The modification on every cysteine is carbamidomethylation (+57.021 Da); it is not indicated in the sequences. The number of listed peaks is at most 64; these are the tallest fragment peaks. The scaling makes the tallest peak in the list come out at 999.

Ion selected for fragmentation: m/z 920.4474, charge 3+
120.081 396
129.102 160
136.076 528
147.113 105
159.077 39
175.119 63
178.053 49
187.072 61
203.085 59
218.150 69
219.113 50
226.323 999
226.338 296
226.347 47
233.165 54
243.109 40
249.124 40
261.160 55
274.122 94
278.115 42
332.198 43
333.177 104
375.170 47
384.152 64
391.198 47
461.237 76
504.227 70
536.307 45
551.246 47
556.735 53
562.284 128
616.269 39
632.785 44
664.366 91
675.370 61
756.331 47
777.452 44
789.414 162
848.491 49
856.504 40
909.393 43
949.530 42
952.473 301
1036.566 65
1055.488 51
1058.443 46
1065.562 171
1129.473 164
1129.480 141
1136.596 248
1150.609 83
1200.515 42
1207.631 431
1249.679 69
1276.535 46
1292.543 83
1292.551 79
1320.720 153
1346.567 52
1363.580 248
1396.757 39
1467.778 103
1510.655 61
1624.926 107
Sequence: GYGLCHGAAGNAYAFLALYNLTQDAK (prob. 99%)
Modifications: only the fixed ones
Formula: C124H183N33O37S
Monoisotopic mass: 2758.3173 Da
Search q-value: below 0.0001
Taxon: Rattus norvegicus
Order not fixed by the main ion series: G1-G3, C5-N11
Assigned peaks: 120.081 (immonium F), 129.102 (y1-H2O), 136.076 (immonium Y), 147.113 (y1), 159.077 (int. DA-CO), 187.072 (int. DA), 203.085 (b2-H2O), 218.150 (y2), 219.113 (int. AF), 233.165 (int. FL-CO), 243.109 (int. AGN), 261.160 (int. FL), 274.122 (int. LC), 278.115 (b3), 332.198 (int. AFL), 333.177 (y3), 391.198 (b4), 461.237 (y4), 556.735 (b12-NH3++), 562.284 (y5), 675.370 (y6), 789.414 (y7), 952.473 (y8), 1058.443 (b11), 1065.562 (y9), 1129.480 (b12), 1136.596 (y10), 1249.679 (y11), 1292.551 (b13), 1346.567 (b14-NH3), 1363.580 (b14), 1396.757 (y12), 1467.778 (y13), 1510.655 (b15)

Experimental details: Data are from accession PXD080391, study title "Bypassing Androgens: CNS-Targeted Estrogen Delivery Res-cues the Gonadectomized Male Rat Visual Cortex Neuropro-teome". The sample derives from Rattus norvegicus. Conditions of this sample: strain: Brown Norway; material: visual cortex; treatment: orchiectomy. Digestion: trypsin. Which instrument? Orbitrap Exploris 480.